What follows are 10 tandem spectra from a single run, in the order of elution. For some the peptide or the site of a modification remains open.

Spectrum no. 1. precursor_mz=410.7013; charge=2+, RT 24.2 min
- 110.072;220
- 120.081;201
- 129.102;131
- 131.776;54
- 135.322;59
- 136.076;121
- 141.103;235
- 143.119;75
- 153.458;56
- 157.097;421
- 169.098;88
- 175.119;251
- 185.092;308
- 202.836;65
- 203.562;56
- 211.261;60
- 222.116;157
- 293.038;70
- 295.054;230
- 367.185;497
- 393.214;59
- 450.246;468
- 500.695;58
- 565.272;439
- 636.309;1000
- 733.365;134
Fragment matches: y1 +R at 175.12, y3 +FQ at 450.25, y4 +D at 565.27, y5 +A at 636.31, y6 +P at 733.37, y6++ at 367.19, b2 +SP at 185.09, a2 at 157.10, internal PA-CO at 141.10, internal PA at 169.10, Imm-F at 120.08
Candidate peptides:
1. SPADFQR (98%)
Formula: C35H53N11O12
Intensity explained: 73%
Protein: Phosphoenolpyruvate carboxykinase [GTP], mitochondrial (PCK2, Q16822)
Order not fixed by the main ion series: F5-Q6

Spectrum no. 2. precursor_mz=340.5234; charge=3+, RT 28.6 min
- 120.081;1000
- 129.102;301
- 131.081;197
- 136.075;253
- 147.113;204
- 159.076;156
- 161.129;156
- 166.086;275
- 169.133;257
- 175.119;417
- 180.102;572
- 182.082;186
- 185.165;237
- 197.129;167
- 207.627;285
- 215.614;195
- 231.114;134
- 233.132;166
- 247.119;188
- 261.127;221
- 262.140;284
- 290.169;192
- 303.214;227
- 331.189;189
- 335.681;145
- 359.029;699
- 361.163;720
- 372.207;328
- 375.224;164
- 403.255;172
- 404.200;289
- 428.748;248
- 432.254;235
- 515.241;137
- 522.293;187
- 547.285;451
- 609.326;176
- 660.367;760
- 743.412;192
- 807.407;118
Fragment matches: y1 +K at 147.11, y8 at 660.37, y9 +M(ox) at 807.41, y9++ at 404.20, y1-H2O at 129.10, y9-CH4SO++ at 372.21, a2 at 185.17
Candidate peptides:
1. VIM(ox)VGSGGVGK (55%)
2. VIM(ox)IVTDGR (5%)
3. something unlisted (40%)
The evidence is split between these peptides.

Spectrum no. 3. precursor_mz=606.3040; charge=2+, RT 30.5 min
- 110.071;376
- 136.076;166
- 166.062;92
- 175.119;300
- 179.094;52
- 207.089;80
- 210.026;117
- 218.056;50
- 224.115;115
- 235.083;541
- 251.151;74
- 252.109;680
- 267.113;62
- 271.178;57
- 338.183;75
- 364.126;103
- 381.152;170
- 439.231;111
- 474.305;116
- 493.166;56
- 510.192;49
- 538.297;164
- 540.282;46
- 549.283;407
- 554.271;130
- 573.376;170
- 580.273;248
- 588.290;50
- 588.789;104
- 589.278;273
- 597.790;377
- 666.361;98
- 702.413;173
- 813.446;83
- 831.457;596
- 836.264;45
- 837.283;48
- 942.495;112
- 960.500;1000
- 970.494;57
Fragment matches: y1 +R at 175.12, y4 +SVL at 474.31, y5 +V at 573.38, y6 +E at 702.41, y7 +E at 831.46, y8 +E at 960.50, y9++ +H at 549.28, b2 +NH at 252.11, b3 +E at 381.15, b4 +E at 510.19, y2-NH3 at 271.18, y7-H2O at 813.45, y8-H2O at 942.50, y9-H2O++ at 540.28, b2-NH3 at 235.08, b3-NH3 at 364.13, b4-NH3 at 493.17, a2 at 224.12, precursor-NH3++ at 597.79, Imm-H at 110.07
Candidate peptides:
1. NHEEEVSVLR (99%)
Formula: C50H82N16O19
Intensity explained: 73%
Protein: Keratin, type I cuticular Ha6 (KRT36, O76013)
Order not fixed by the main ion series: S7-L9

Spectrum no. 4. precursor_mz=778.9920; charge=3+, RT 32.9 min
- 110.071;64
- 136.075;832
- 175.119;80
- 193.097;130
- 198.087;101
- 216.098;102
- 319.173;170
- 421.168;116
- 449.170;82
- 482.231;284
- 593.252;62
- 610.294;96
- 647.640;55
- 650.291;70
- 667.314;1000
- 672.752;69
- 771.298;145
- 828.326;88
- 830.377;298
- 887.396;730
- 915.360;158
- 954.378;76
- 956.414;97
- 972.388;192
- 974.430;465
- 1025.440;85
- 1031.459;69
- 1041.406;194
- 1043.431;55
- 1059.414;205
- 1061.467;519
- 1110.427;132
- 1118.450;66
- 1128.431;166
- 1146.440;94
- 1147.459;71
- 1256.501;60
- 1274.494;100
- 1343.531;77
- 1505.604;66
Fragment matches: y1 +R at 175.12, y3 +GS at 319.17, y4 +Y at 482.23, y5 +Q at 610.29, y6 +G at 667.31, y7 +Y at 830.38, y8 +G at 887.40, y9 +S at 974.43, y10 +S at 1061.47, y20++ at 1025.44, b4 at 449.17, b7 +GQH at 771.30, b8 +G at 828.33, b9 +S at 915.36, b10 +G at 972.39, b11 +S at 1059.41, b12 +S at 1146.44, b13 +Q at 1274.49, b16 +SSG at 1505.60, y6-NH3 at 650.29, y9-H2O at 956.41, b10-H2O at 954.38, b11-H2O at 1041.41, b12-H2O at 1128.43, b13-H2O at 1256.50, b14-H2O at 1343.53, b14-NH3++ at 672.75, a4 at 421.17, a12 at 1118.45, internal SQ-H2O at 198.09, internal SQ at 216.10, Imm-H at 110.07, Imm-Y at 136.08
Candidate peptides:
1. (pyro)-QSSYGQHGSGSSQSSGYGQYGSR (99%)
Formula: C95H135N31O39
Intensity explained: 92%
Protein: Filaggrin-2 (FLG2, Q5D862)
Order not fixed by the main ion series: Q1-S3, G5-H7, G21-S22

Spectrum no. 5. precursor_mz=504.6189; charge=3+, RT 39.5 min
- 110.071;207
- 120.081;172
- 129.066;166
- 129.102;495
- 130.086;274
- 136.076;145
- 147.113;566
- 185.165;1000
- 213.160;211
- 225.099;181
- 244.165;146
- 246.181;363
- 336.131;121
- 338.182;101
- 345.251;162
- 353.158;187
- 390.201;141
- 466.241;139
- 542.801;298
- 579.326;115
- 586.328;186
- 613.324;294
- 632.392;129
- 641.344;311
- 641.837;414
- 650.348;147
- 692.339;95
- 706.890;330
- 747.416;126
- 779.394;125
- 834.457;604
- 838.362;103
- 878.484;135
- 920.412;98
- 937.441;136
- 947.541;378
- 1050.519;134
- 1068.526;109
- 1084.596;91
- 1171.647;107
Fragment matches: y1 +K at 147.11, y2 +V at 246.18, y3 +V at 345.25, y6 +TSV at 632.39, y7 +D at 747.42, y8 +S at 834.46, y9 +I at 947.54, y10 +H at 1084.60, y10++ at 542.80, y11 +S at 1171.65, y11++ at 586.33, y12++ +Q at 650.35, y13++ +L at 706.89, b2 +VL at 213.16, b10 at 1068.53, y1-H2O at 129.10, y1-NH3 at 130.09, y12-H2O++ at 641.34, y12-NH3++ at 641.84, b10-H2O at 1050.52, a2 at 185.17, internal SH at 225.10, internal SHI at 338.18, internal QSH at 353.16, internal LQSH at 466.24, Imm-H at 110.07
Candidate peptides:
1. VLQSHISDTSVVVK (99%)
Formula: C66H114N18O22
Intensity explained: 78%
Order not fixed by the main ion series: T9-S10

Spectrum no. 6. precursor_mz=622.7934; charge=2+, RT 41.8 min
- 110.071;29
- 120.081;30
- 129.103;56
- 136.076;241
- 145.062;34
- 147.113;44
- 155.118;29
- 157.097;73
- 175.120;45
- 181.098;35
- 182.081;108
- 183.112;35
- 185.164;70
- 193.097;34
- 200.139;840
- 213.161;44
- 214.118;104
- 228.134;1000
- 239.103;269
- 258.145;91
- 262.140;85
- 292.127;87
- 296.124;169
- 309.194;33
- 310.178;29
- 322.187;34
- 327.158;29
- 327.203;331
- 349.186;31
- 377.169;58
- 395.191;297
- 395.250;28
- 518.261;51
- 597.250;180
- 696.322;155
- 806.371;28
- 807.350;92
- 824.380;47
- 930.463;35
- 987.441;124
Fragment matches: y1 +K at 147.11, y2 +D at 262.14, y3 +D at 377.17, y5 +GY at 597.25, y6 +V at 696.32, y7 +Q at 824.38, y8 +Y at 987.44, b2 +SG at 145.06, b3 +I at 258.15, y1-H2O at 129.10, y7-H2O at 806.37, y7-NH3 at 807.35, Imm-Y at 136.08
Candidate peptides:
1. SGIYQVGYDDK (99%)
Formula: C55H81N13O20
Intensity explained: 24%
Protein: Serpin A12 (SERPINA12, Q8IW75)
Order not fixed by the main ion series: S1-G2, G7-Y8

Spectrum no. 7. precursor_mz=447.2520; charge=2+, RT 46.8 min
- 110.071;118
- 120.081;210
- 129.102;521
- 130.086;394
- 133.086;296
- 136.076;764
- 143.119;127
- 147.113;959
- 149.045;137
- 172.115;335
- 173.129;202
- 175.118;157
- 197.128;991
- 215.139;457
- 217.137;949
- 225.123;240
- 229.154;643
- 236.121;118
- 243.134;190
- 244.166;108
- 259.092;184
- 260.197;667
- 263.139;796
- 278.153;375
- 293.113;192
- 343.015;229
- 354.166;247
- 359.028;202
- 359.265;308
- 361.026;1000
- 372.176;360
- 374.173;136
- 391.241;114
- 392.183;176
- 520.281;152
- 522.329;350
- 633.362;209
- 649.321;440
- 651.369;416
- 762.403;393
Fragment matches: y1 +K at 147.11, y2 +L at 260.20, y3 +V at 359.27, y4 +Y at 522.33, y5 +E at 651.37, b2 +EL at 243.13, b3 +E at 372.18, y1-H2O at 129.10, y1-NH3 at 130.09, y5-H2O at 633.36, b2-H2O at 225.12, b3-H2O at 354.17, a2 at 215.14, internal EYV at 392.18, Imm-Y at 136.08
Candidate peptides:
1. ELEYVLK (99%)
Formula: C42H68N8O13
Intensity explained: 42%
Protein: Medium-chain acyl-CoA ligase ACSF2, mitochondrial (ACSF2, Q96CM8)
Order not fixed by the main ion series: E1-L2
Likely also present: MLEEIMK (2+, m/z 447.23): y2 at 278.15, b3 at 374.17, y4 at 520.28, y5 at 649.32, y6 at 762.40

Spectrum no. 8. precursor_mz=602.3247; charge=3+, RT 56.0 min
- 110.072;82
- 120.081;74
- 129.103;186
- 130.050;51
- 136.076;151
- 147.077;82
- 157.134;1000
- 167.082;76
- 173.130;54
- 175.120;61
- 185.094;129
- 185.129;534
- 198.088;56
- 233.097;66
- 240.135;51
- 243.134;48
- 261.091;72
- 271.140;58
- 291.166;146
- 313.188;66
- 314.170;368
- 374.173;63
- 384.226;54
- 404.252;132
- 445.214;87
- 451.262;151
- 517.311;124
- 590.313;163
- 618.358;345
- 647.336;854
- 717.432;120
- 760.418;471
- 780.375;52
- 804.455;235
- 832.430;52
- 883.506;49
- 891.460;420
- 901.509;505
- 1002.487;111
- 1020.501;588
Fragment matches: y1 +R at 175.12, y5 at 517.31, y6 +T at 618.36, y7 +V at 717.43, y8 +S at 804.46, y9 +P at 901.51, y9++ at 451.26, b2 +AL at 185.13, b3 +Q at 313.19, b4 +A at 384.23, y9-H2O at 883.51, a2 at 157.13, internal PS-H2O at 167.08, internal PS at 185.09, internal QAA at 271.14, Imm-Y at 136.08
Candidate peptides:
1. ALQAAYGASAPSVTSAALR (99%)
Formula: C78H129N23O26
Intensity explained: 46%
Protein: Aflatoxin B1 aldehyde reductase member 2 (AKR7A2, O43488)
Order not fixed by the main ion series: A1-L2, A5-A10, S15-L18
Likely also present: AIEMLGGELGSK (2+, m/z 602.82): y3 at 291.17, b3 at 314.17, y4 at 404.25, b4 at 445.21, y6 at 590.31, y7 at 647.34, y8 at 760.42, y9 at 891.46, y10 at 1020.50

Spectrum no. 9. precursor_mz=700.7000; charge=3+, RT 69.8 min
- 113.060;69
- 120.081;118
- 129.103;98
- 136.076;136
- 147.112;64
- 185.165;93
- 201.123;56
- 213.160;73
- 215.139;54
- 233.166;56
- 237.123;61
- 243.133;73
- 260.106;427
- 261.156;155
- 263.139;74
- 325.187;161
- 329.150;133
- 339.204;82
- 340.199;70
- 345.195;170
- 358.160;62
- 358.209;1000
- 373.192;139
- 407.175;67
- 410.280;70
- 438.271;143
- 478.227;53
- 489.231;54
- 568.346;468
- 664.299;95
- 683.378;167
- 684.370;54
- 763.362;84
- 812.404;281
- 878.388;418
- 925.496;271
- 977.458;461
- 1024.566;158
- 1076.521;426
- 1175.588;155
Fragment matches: y1 +K at 147.11, y3 +GG at 261.16, y4 +P at 358.21, y6 +PL at 568.35, y7 +D at 683.38, y8 +E at 812.40, y9 +L at 925.50, y10 +V at 1024.57, b4 at 478.23, b6 +GE at 664.30, b7 +V at 763.36, b8 +D at 878.39, b9 +V at 977.46, b9++ at 489.23, b10 +V at 1076.52, b11 +V at 1175.59, y1-H2O at 129.10, y4-H2O at 340.20, b3-H2O at 345.20, internal VL-CO at 185.17, internal VL at 213.16, internal LE-CO at 215.14, internal LE at 243.13, internal LPGG at 325.19, internal LED at 358.16, Imm-Y at 136.08
Candidate peptides:
1. KYADGEVDVVVLEDPLPGGK (99%)
Formula: C94H150N22O32
Intensity explained: 77%
Protein: Diamine oxidase [copper-containing] (AOC1, P19801)
Order not fixed by the main ion series: K1-D4, G5-E6, P15-L16

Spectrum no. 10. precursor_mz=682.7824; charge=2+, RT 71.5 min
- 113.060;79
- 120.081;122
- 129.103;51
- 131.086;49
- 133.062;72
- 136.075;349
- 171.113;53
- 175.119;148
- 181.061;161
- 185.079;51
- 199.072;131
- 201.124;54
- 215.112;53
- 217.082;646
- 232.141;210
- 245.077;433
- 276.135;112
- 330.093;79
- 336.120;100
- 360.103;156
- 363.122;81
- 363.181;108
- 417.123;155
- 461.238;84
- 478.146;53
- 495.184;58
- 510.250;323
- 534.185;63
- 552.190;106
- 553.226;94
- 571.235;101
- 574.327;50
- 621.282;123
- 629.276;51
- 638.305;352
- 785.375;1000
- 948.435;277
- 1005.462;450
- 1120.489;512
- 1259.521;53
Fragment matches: y1 +R at 175.12, y2 +G at 232.14, y3 +M at 363.18, y4 +F at 510.25, y5 +Q at 638.31, y6 +F at 785.38, y7 +Y at 948.44, y8 +G at 1005.46, y9 +D at 1120.49, b2 +DE at 245.08, b3 +D at 360.10, b4 +G at 417.12, y2-NH3 at 215.11, y5-NH3 at 621.28, a2 at 217.08, internal FQ at 276.14, internal DGY at 336.12, Imm-F at 120.08, Imm-Y at 136.08
Candidate peptides:
1. DEDGYFQFMGR (99%)
Formula: C60H81N15O20S
Intensity explained: 78%
Order not fixed by the main ion series: D1-E2

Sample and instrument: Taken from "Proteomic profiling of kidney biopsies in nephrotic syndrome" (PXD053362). This sample is of Homo sapiens origin. Kidney biopsies from children and adults with idiopathic nephrotic syndrome, classified as minimal change disease or focal segmental glomerulosclerosis across three age groups, were laser-microdissected into glomeruli and tubulointerstitium and analysed by label-free proteomics. The aim was to find proteomic patterns related to histological pattern and age. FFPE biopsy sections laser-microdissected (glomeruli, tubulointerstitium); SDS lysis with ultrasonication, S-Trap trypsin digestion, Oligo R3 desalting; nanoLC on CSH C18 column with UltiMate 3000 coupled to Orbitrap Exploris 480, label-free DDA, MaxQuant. Peptides were produced with trypsin as the protease. Mass spectrometer: Orbitrap Exploris 480. Fragmentation method: HCD.